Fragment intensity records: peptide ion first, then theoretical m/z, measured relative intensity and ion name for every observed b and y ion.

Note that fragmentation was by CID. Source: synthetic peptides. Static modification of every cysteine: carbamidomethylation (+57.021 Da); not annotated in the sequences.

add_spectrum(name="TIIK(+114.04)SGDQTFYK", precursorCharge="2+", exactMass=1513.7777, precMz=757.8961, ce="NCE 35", mz_values=[215.1390, 310.1761, 328.2231, 357.7109, 401.1925, 415.2243, 457.2445, 473.2193, 479.2536, 529.7775, 558.2922, 570.3610, 594.2882, 603.3117, 650.8303, 657.3930, 684.8433, 686.3508, 707.3723, 714.4145, 801.3777, 829.4414, 858.3992, 945.4312, 957.5000, 1058.5476, 1187.5691, 1205.6161, 1300.6532, 1368.6794], intensity_values=[1, 7, 5, 2, 1, 1, 7, 2, 2, 1, 7, 16, 23, 5, 100, 15, 3, 11, 6, 9, 5, 8, 21, 60, 4, 3, 19, 9, 9, 8], ion=["b2", "y2", "b3", "b6++", "y6++", "b7++", "y3", "y8++", "b8++", "b9++", "y4", "b4", "y9++", "b10++", "y10++", "b5", "b11++", "y5", "y11++", "b6", "y6", "b7", "y7", "y8", "b8", "b9", "y9", "b10", "y10", "b11"])

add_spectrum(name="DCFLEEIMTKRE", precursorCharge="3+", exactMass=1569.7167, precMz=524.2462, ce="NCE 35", mz_values=[276.0649, 389.2180, 423.1333, 574.8026, 648.3369, 664.3447], intensity_values=[9, 4, 3, 21, 100, 1], ion=["b2", "y6++", "b3", "y9++", "y10++", "y5"])

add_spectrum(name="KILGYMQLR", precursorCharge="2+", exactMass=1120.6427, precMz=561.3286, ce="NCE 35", mz_values=[175.1190, 242.1863, 288.2030, 355.2704, 384.1971, 412.2918, 416.2616, 440.7391, 497.2811, 547.3021, 575.3552, 706.3956, 710.3654, 767.3868, 834.4542, 880.4709, 947.5383, 993.5550], intensity_values=[2, 5, 2, 6, 1, 2, 3, 3, 2, 14, 4, 3, 9, 49, 1, 100, 3, 35], ion=["y1", "b2", "y2", "b3", "y6++", "b4", "y3", "y7++", "y8++", "y4", "b5", "b6", "y5", "y6", "b7", "y7", "b8", "y8"])